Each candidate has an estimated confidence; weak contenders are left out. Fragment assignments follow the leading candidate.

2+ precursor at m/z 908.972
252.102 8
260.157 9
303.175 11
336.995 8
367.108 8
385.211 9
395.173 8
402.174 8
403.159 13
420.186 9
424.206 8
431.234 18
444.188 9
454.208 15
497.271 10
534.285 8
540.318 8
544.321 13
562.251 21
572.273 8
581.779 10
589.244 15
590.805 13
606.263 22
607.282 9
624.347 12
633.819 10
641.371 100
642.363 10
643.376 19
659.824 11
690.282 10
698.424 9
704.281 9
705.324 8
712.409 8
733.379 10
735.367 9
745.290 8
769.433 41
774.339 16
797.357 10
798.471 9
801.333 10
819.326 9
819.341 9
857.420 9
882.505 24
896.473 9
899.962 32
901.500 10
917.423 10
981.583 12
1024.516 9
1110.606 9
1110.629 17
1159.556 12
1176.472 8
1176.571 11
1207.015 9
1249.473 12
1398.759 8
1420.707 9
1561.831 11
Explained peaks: {"y2": 303.175, "b3-H2O": 402.174, "b3-NH3": 403.159, "b3": 420.186, "y3": 431.234, "y4": 544.321, "b4-NH3": 589.244, "b4": 606.263, "y5-NH3": 624.347, "y5": 641.371, "b5-NH3": 690.282, "y6": 769.433, "b6-NH3": 819.326, "y7": 882.505, "parent-H2O^2": 899.962, "b7-H2O": 917.423, "y8": 981.583, "y9": 1110.629, "b9-NH3": 1159.556, "b9": 1176.571}
Putative peptide: QQYWTEVLQPLQQR
ID confidence: firm
Other contenders: n/a
Theoretical neutral mass: 1815.9268 Da
Bonds covered: 10 of 13
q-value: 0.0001
Order not fixed by the main ion series: Q1-Y3, Q13-R14

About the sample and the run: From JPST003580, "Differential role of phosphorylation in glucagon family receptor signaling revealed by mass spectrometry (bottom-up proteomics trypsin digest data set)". Species of origin: Homo sapiens. Sample conditions: strain: FreeStyle 293-F; material: cells; treatment: vehicle (DMSO); time: 10 min. For digestion, trypsin was used.